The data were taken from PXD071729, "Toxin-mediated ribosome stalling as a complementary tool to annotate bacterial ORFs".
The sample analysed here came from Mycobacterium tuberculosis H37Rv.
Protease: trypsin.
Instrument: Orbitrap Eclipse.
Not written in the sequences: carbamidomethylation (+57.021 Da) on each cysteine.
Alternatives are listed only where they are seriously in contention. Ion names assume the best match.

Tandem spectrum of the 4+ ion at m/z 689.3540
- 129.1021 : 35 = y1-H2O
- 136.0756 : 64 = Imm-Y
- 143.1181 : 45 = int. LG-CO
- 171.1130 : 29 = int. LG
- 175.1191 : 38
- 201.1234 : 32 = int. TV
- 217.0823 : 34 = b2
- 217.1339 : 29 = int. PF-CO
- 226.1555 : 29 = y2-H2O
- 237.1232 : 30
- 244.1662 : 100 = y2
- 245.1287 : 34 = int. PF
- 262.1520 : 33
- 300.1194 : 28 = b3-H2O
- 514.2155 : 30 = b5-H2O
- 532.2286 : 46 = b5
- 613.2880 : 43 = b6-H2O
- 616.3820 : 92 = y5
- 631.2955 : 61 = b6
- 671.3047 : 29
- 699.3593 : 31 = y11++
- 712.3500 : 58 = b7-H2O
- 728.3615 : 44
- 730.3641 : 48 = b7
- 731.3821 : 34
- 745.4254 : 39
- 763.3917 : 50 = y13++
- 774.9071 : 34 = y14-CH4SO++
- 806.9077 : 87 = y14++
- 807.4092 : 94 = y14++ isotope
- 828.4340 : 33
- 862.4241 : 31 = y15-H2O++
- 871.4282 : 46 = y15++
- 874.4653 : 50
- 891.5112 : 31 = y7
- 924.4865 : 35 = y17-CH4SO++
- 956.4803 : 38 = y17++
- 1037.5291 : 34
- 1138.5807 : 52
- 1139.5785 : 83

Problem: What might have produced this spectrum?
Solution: TDTVDVVLGLESGADDYIM[+15.9949]KPFKPK (confidence 99%)

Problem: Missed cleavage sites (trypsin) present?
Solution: It has none.

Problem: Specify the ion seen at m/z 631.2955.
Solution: m/z 631.2955, ion b6, the first 6 residues (TDTVDV), charge 1+.